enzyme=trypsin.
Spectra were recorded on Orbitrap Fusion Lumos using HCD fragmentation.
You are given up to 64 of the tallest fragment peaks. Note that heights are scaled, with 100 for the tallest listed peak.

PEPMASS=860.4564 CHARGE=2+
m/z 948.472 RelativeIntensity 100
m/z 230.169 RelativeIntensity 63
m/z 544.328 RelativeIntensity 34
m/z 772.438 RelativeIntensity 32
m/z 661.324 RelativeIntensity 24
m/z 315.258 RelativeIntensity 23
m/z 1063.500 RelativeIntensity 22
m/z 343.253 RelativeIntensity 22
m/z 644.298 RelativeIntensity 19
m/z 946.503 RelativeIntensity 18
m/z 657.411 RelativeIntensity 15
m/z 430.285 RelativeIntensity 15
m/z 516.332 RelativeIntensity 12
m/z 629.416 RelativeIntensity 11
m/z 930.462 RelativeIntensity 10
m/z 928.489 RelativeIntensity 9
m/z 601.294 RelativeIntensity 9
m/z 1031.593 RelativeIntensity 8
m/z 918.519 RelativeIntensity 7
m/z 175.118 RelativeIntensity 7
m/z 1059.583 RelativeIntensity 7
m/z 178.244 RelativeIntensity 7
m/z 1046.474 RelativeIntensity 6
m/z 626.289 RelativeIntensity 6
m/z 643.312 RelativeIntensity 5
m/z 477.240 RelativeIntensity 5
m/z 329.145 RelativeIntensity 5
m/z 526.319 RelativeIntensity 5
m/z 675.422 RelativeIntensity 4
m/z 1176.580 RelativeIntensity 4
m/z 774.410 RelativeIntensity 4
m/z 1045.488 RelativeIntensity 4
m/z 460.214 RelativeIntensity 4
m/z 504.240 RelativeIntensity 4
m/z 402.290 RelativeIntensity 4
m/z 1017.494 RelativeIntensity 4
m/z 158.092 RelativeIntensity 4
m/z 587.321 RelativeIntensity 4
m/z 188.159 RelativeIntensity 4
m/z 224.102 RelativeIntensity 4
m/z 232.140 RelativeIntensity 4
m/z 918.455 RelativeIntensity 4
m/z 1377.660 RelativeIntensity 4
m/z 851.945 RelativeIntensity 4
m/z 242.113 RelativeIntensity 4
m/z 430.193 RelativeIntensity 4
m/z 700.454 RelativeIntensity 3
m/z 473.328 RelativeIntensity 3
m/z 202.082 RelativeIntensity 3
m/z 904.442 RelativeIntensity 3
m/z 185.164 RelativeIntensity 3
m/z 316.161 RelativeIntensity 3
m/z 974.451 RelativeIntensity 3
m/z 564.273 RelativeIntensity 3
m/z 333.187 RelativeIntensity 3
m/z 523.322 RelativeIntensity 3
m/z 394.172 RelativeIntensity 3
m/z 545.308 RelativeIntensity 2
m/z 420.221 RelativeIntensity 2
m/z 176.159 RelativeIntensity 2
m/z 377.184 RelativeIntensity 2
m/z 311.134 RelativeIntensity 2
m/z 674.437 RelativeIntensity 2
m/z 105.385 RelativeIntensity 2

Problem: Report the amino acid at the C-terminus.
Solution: R (arginine).

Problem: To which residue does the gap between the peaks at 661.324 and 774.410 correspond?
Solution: For a gap of 113.086, the match is leucine or isoleucine (L/I), with residue mass 113.084.

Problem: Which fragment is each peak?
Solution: 158.092 y1-NH3 | 175.118 y1 | 202.082 int SN | 224.102 int PSG-H2O | 230.169 intact tag | 232.140 y2 | 242.113 int PSG | 315.258 a1 | 316.161 y3-NH3 | 329.145 int PSGS | 333.187 y3 | 343.253 b1 | 402.290 a2 | 420.221 y4 | 430.193 int SNID | 430.285 b2 | 460.214 y5-NH3 | 477.240 y5 | 516.332 a3 | 526.319 b3-H2O | 544.328 b3 | 564.273 y6 | 629.416 a4 | 643.312 y7-H2O | 644.298 y7-NH3 | 657.411 b4 | 661.324 y7 | 772.438 b5 | 774.410 y8 | 851.945 p-NH3++ | 918.519 a7 | 928.489 b7-H2O | 930.462 y10-H2O | 946.503 b7 | 948.472 y10 | 1031.593 a8 | 1045.488 y11-H2O | 1046.474 y11-NH3 | 1059.583 b8 | 1063.500 y11 | 1176.580 y12 | 1377.660 y14

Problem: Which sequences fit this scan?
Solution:
  [+229.1629]-ISNIDSSIPSGSTGR (prob. 0.99)

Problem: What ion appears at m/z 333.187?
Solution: That's y3 at m/z 333.187, in other words the last 3 residues (TGR), charge 1+.

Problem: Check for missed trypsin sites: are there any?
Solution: Zero.